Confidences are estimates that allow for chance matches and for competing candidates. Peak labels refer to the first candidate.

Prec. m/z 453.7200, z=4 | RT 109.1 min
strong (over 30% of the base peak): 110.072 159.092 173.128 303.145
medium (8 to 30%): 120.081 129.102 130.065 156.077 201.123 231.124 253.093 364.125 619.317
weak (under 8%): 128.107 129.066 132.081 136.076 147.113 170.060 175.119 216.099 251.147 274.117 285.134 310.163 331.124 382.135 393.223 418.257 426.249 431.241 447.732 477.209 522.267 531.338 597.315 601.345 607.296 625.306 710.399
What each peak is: 110.07 imm. H; 120.08 imm. F; 159.09 imm. W; 173.13 a2; 201.12 b2; 216.10 int(TN); 253.09 int(DH); 285.13 y2-H2O; 303.15 y2; 331.12 int(TND); 364.13 int(EDH-H2O); 382.14 int(EDH); 426.25 y7++; 431.24 y3; 601.35 y5
Suggested sequence: SLTNDWEDHLAVKHF
Chance of being right: 90%
Observed mass: 1810.851 Da

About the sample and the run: Organism of origin: Homo sapiens. Cells stimulated with interleukin 1-beta, fractionated into cytoplasmic protein fraction, digested for bottom-up proteomics; data-dependent acquisition on a Q Exactive orbitrap, MaxQuant label-free quantification. Fragmented by HCD.